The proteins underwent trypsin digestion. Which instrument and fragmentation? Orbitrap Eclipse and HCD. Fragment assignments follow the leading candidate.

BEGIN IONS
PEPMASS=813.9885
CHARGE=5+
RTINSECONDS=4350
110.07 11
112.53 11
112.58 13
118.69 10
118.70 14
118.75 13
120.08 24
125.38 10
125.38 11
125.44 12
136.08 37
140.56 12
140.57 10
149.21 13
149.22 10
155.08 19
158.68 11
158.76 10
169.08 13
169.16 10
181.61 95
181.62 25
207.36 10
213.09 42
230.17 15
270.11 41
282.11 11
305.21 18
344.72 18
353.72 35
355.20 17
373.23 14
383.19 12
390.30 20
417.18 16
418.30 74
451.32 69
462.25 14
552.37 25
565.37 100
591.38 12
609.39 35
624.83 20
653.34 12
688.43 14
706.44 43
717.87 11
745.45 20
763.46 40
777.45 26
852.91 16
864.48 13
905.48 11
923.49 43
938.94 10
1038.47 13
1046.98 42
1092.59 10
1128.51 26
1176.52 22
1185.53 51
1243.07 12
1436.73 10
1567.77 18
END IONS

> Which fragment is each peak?
y1 +K[+304.2071] 451.32; y2 +T 552.37; y3 +G 609.39; y4 +P 706.44; y4++ 353.72; y5 +G 763.46; y6 +C[+57.0215] 923.49; y6++ 462.25; y9++ +PDI 624.83; y10++ +G 653.34; b1 +[+304.2071]-L 418.30; b2 +F 565.37; b4 +PN[+0.9840] 777.45; b5 +S 864.48; b7 +LD 1092.59; b10 +QTD 1436.73; b11 +M 1567.77; b12++ +H 852.91; b14++ +GD 938.94; b16++ +SE 1046.98; b17++ +Y 1128.51; b18++ +N 1185.53; y3-H2O 591.38; y4-H2O 688.43; y4-H2O++ 344.72; y5-H2O 745.45; y5-H2O++ 373.23; y6-H2O 905.48; y11-H2O++ 717.87; b16-NH3++ 1038.47; b18-H2O++ 1176.52; a1 390.30; internal GP 155.08; internal PN[+0.9840] 213.09; internal GPD 270.11; internal GPDI 383.19; internal FGPD 417.18; immonium H 110.07; immonium F 120.08; immonium Y 136.08; whole tag 305.21

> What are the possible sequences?
[+304.2071]-LFPN[+0.9840]SLDQTDMHGDSEYNIMFGPDIC[+57.0215]GPGTK[+304.2071]
Certainty: very strong
Competing matches: nothing close

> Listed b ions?
b1, b2, b4, b5, b7, b10, b11, b12, b14, b16, b17 and b18.

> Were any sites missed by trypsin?
None were missed.

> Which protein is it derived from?
Calreticulin (CALR, P27797), residues 112 to 142.

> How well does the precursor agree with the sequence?
Since the calculated m/z is 813.9891, the error works out to -0.7 ppm.